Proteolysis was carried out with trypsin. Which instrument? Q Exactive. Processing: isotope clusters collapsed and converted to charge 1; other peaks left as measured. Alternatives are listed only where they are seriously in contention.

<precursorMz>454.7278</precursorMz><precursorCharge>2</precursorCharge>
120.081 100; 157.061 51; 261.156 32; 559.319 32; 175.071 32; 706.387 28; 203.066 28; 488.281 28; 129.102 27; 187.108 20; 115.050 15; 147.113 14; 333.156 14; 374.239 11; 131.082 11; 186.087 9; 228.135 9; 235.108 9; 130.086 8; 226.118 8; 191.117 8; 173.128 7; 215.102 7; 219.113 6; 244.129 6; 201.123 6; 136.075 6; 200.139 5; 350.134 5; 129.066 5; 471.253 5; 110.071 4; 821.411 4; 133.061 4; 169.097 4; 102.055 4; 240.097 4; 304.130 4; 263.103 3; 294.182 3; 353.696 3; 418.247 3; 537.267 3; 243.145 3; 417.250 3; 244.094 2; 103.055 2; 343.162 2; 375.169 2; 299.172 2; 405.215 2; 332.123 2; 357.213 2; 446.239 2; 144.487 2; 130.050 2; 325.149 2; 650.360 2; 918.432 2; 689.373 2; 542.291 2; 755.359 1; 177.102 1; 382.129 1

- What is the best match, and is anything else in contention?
  SDFANLNK
Estimated confidence: 99%

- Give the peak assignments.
  120.081 (immonium F) | 129.102 (y1-H2O) | 130.086 (y1-NH3) | 147.113 (y1) | 175.071 (a2) | 186.087 (internal AN) | 191.117 (internal FA-CO) | 200.139 (internal NL-CO) | 203.066 (b2) | 219.113 (internal FA) | 228.135 (internal NL) | 235.108 (internal DF-CO) | 243.145 (y2-H2O) | 244.129 (y2-NH3) | 261.156 (y2) | 263.103 (internal DF) | 299.172 (internal ANL) | 332.123 (b3-H2O) | 333.156 (internal FAN) | 350.134 (b3) | 353.696 (y6++) | 357.213 (y3-NH3) | 374.239 (y3) | 446.239 (internal FANL) | 471.253 (y4-NH3) | 488.281 (y4) | 542.291 (y5-NH3) | 559.319 (y5) | 706.387 (y6) | 821.411 (y7)

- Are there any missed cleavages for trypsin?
  None present.